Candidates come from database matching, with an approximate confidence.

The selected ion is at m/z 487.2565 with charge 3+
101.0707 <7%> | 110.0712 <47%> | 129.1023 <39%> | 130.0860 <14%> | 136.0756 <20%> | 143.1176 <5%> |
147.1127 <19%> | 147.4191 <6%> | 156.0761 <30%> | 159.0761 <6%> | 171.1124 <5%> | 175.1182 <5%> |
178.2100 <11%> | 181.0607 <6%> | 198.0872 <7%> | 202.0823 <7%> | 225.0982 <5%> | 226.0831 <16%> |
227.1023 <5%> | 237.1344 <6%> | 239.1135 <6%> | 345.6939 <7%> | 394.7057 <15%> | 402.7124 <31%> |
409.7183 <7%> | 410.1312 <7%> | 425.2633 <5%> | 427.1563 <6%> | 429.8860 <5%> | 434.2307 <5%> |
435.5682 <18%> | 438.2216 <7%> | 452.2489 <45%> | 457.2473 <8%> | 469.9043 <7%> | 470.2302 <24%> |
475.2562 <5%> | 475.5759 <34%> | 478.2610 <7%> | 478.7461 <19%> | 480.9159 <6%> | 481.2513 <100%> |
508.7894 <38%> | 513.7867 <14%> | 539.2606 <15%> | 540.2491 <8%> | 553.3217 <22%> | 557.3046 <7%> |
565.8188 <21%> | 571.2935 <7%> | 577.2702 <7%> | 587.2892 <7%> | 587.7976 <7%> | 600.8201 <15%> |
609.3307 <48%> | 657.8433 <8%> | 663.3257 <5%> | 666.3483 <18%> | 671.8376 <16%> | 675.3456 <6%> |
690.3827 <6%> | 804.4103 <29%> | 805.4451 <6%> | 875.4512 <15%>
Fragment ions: 101.0707 [a1+], 110.0712 [H immonium], 156.0761 [y1+], 202.0823 [int. NS], 225.0982 [b2-H2O+], 226.0831 [b2-NH3+], 345.6939 [y5++], 402.7124 [y6++], 425.2633 [y3+], 427.1563 [b4-NH3+], 452.2489 [y7++], 481.2513 [p-H2O+++], 508.7894 [y8++], 539.2606 [b5-H2O+], 540.2491 [b5-NH3+], 553.3217 [y4+], 557.3046 [y9-NH3++], 565.8188 [y9++], 587.2892 [b10-H2O++], 587.7976 [b10-NH3++], 600.8201 [y10-NH3++], 609.3307 [y10++], 657.8433 [y11-NH3++], 666.3483 [y11++], 690.3827 [y5+], 804.4103 [y6+]
Peptide: QNSNLVNHQRIH
Probability correct: 99%
Mods: none; Theoretical neutral mass: 1458.7440 Da; Matched intensity: 58%; Bonds covered: 10 of 11; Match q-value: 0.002; Observed mass: 1458.748 Da; Termini: one end was not made by the enzyme; Order not shown by the fragments: R10-I11

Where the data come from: Recorded for this sample: run type: standard; material: synthetic tryptic peptide pool. Spectra were recorded on Orbitrap Fusion ETD using HCD fragmentation. The peptides are synthetic standards.